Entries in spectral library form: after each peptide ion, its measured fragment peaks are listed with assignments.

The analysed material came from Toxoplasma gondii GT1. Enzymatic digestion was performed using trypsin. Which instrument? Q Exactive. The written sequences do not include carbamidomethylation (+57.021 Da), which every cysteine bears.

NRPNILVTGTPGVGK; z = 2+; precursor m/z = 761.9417
1377.782 58
1376.761 104 b14
1319.745 249 b13
1291.753 228 a13
1252.726 109 y13
1220.679 221 b12
1198.532 153
1066.603 867 b10
1048.589 157 b10-H2O
1039.637 106
1038.620 346
1022.585 228
1013.390 119
991.485 58
965.567 141
924.456 78
919.418 65
908.537 162 b8
904.447 64
855.438 53
830.424 60
807.486 316 b7
779.490 61 a7
766.391 67
753.924 66
753.438 298
752.952 283
752.321 110
745.398 50
744.437 227
743.822 60
738.260 100
720.255 62
718.381 227
716.403 164 y8
708.875 68
708.425 161 b6
668.303 78
646.389 61
619.325 56
615.347 70 y7
595.330 96 b5
590.297 52
585.294 58
580.200 64
533.808 63 b10^2+
525.284 84
520.316 165
491.263 133
466.153 106
457.277 989 y5
439.271 108
438.158 57
407.229 999
404.246 52 b7^2+
389.218 60
360.225 52 y4
329.185 61
325.187 52 int(PNI)
324.129 119
311.172 111 int(PGVG)
310.175 71
306.118 175
305.182 148
304.289 78
303.204 141 y3
279.109 92
278.124 115
271.152 151 b2
261.126 97
258.146 87 int(VTG)
254.151 103 int(PGV)
254.125 101 b2-NH3
243.133 110
234.146 183
233.129 93
233.103 91
231.113 80
229.094 72
226.156 116
216.135 62
215.140 60
212.067 64
204.134 526 y2
187.108 58 y2-NH3
186.124 103 y2-H2O
184.072 83
175.119 184
167.093 97
159.092 159
159.077 63
155.082 163
147.113 340 y1
136.076 96
130.086 185 y1-NH3
130.066 66
129.102 462 y1-H2O
129.066 50
120.081 144
110.072 148
How sure: 99%

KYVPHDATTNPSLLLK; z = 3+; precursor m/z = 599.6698
1173.657 98
1172.639 185 y11
1057.623 130 y10
1013.424 190
1012.414 168
986.591 109 y9
957.508 163
955.514 490
888.426 122
885.549 115 y8
856.447 816
843.415 101
842.378 113
826.329 494
816.451 158
806.401 102
792.384 207
785.401 645
784.494 162 y7
780.423 131
755.293 396
751.375 209
750.874 108
703.881 241 y13^2+
694.843 99
684.361 290
679.304 130
670.452 527 y6
655.354 138 y12^2+
595.269 287
590.742 486
590.247 195
582.310 103
564.283 109 b10^2+
560.314 132
555.276 99 b10-H2O^2+
549.940 141
547.281 140
524.336 124
507.275 295
499.778 121
469.248 129
461.247 103
436.237 105
435.244 241
429.236 107
426.180 97
425.262 165
421.191 157
420.691 108
418.210 98
393.208 101
391.234 134 b3
370.693 224 b6^2+
362.177 227 b6-NH3^2+
356.671 132
355.137 237
350.146 157
342.205 96
335.729 169 y6^2+
324.192 143
304.283 130
299.179 129
298.176 99
288.203 109
275.139 112 b2-NH3
260.197 192 y2
244.133 102
243.134 492
242.149 131
235.121 216
234.146 111
228.135 132
226.119 252
225.124 164
215.139 703
209.634 463
201.124 192
200.139 155
197.129 235
187.087 110
186.088 111
185.166 162
175.119 557
173.092 134
171.113 98
169.098 99
168.077 210
159.092 283
159.077 104
158.093 103
155.081 128
147.113 438 y1
143.118 148
141.103 165
141.066 108
136.076 502 immonium Y
130.086 266 y1-NH3
129.103 999 y1-H2O
129.067 101
How sure: 99%

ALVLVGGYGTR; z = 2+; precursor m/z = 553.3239
921.517 158 y9
863.478 26
822.447 465 y8
814.405 33
766.422 22
752.373 21
746.381 24
711.415 63
709.363 651 y7
709.220 22
695.398 57
692.332 20 y7-NH3
616.340 37
610.414 21
610.295 864 y6
593.272 35 y6-NH3
542.297 48
503.257 105
496.252 39 y4
432.220 47
397.281 111 b4
383.266 43
369.287 40 a4
360.159 25
342.156 28
341.218 20
333.187 33 y3
326.246 20 int(LVL)
316.162 36 y3-NH3
314.161 27
312.229 22 int(VLV)
307.143 22
301.188 37
294.182 19
286.104 22
285.134 19
284.197 504 b3
276.166 21 y2
244.165 25
242.150 48
240.135 22
239.175 99
233.165 28
226.119 23
219.112 22
215.139 38
214.154 65
213.160 170 int(LV)
213.087 22
209.752 103
204.135 27
201.124 43
200.139 31
199.180 21
197.128 49
191.118 89
187.144 78
187.108 22
185.165 189 int(LV-CO)
185.129 512 b2
183.150 20
183.113 29
175.119 165 y1
173.129 35
171.113 37
171.077 20
169.134 61
169.098 20
167.093 58
159.113 22
159.092 75
159.076 36 int(GT)
158.092 40 y1-NH3
157.134 293 a2
155.082 21
147.113 86
143.118 63
141.102 28
141.066 46 int(GT-H2O)
137.046 49
136.076 156 immonium Y
133.043 38
131.118 19
130.086 77
130.065 28
129.102 224
120.081 543
120.071 20
116.071 21
115.087 29
110.072 160
102.055 79
101.071 101
91.380 22
88.040 33
87.056 29
86.097 999 immonium L/I
84.081 188
84.045 162
78.816 23
How sure: 99%

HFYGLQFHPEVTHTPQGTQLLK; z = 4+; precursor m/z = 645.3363
1176.609 92
1104.594 138
1075.589 579
1046.575 118
1030.473 160 b8
1016.530 132
985.572 141 y9
976.531 838
959.520 92
917.486 343
908.465 110 y16-NH3^2+
905.471 142
893.430 354 b7
889.455 228
888.958 167
885.515 390
884.523 999 y8
875.486 558
848.424 138
807.425 341
803.481 232
797.894 108
788.455 327
787.469 123 y7
779.384 95
774.924 231 y14^2+
770.440 101 y7-NH3
766.406 159 y14-NH3^2+
765.913 127 y14-H2O^2+
757.891 615
756.920 101
756.405 173
753.404 102
746.364 367 b6
730.351 213
729.367 320
728.851 194 b12^2+
719.850 238 b12-H2O^2+
703.371 101
693.348 93
687.661 194
687.340 85
681.345 94
675.367 202
666.430 225
659.408 365 y6
647.323 107
640.838 159 parent-H2O^4+
636.345 121
628.792 140 b10^2+
625.325 102
608.306 86
583.305 89
574.331 274
570.375 95
564.272 96 b9^2+
538.293 84
532.262 156
522.928 140
522.596 107
515.747 165 b8^2+
512.247 147 int(PQGTQ)
510.802 89
501.749 137
493.286 121 y9^2+
483.779 119
475.260 125
469.782 82
448.198 85 b3
442.764 536 y8^2+
434.252 124 y8-NH3^2+
430.188 214 b3-H2O
402.248 294
400.223 85
388.758 92
388.250 179
376.192 82
331.196 94
304.285 172
304.164 119
296.198 248
285.135 849 b2
260.197 171 y2
257.139 625 a2
239.115 206
227.174 79
227.104 93
226.120 159
215.139 287
209.587 508
209.562 359
201.123 221
199.109 115
197.128 249
195.016 79
187.144 220 y3^2+
186.002 68
185.129 94
How sure: 99%

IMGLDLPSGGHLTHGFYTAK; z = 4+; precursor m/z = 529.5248
1472.735 102 y14
1037.539 200 y9
960.519 145
924.451 266 y8
903.506 65
873.484 75
851.927 88
831.454 85
823.409 170 y7
812.422 100
793.412 129 y15^2+
790.416 160
789.427 80
744.442 73
736.870 999 y14^2+
728.363 140 y14-NH3^2+
727.868 120 y14-H2O^2+
727.379 62
719.355 65
699.341 94
693.334 189
688.344 296 y13^2+
686.461 108
686.347 259 y6
679.338 97 y13-H2O^2+
650.325 81
646.372 100
644.829 122 y12^2+
643.353 65 b6
632.325 63
629.313 67
628.302 88
625.311 63
619.288 124
616.316 77 y11^2+
587.805 73 y10^2+
587.388 99
578.284 65
577.775 62
563.771 66
557.286 67
549.280 186 int(PSGGHL)
521.282 99
502.274 69
496.239 76
492.252 130 y14^3+ 2nd isotope
491.913 104 y14^3+ isotope
491.582 98 y14^3+
485.247 64
482.257 155 y4
452.226 73
436.194 122 int(PSGGH)
430.276 95
420.239 65
419.241 99
417.180 159 int(MGLD)
408.196 76
399.223 87 int(GLDL)
398.174 61
371.231 112
341.218 75
339.139 105
319.197 187 y3
311.139 137
304.274 121
302.153 143 b3
286.140 850 int(GLD)
283.143 435
267.115 68
251.103 88
245.131 156 b2
242.151 73
239.113 84
229.118 147
228.134 174
219.133 100
218.148 190 y2
217.137 780 a2
217.082 130
215.139 82
214.156 77
211.143 87
210.036 158
210.012 379
201.124 457 y2-NH3
200.140 96 y2-H2O
197.128 118
189.069 128
187.144 61
185.166 62
185.092 96
183.149 79
183.114 65
175.119 159
173.129 184
171.113 340
169.134 998
157.134 122
155.081 98
147.113 243 y1
How sure: 99%